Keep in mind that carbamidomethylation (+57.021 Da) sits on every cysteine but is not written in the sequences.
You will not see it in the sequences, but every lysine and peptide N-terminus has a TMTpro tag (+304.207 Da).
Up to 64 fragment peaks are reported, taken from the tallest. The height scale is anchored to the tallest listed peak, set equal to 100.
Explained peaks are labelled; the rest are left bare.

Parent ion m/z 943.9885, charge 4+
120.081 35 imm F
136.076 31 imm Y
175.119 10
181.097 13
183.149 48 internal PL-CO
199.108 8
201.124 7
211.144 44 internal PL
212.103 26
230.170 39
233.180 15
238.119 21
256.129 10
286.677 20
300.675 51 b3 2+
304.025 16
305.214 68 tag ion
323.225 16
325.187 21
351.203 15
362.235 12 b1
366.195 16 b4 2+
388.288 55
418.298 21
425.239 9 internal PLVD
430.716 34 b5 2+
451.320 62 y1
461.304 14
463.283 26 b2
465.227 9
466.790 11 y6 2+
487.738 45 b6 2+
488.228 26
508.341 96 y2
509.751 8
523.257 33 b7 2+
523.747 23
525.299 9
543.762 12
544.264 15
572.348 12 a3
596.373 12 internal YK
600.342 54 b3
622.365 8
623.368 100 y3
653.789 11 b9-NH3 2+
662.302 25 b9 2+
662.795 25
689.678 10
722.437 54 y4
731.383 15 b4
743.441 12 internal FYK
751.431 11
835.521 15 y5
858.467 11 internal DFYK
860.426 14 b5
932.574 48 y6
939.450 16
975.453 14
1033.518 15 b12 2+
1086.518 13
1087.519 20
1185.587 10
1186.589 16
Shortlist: {"GTHMENAYDFYKPN(deam)LASEYPLVDGK": "low", "GTHMEN(deam)AYDFYKPNLASEYPLVDGK": "very low"}
Localization is not certain.
Taxon: Rattus norvegicus
Measured neutral mass: 3771.925 Da

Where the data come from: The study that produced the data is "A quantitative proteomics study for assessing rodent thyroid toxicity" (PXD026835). Species: Rattus norvegicus. Recorded for this sample: strain: Wistar (RjHan:WI), male; material: liver; fraction: 2. The peptides come from proteins digested with trypsin. The spectra come from Q Exactive HF, and fragmentation was by HCD.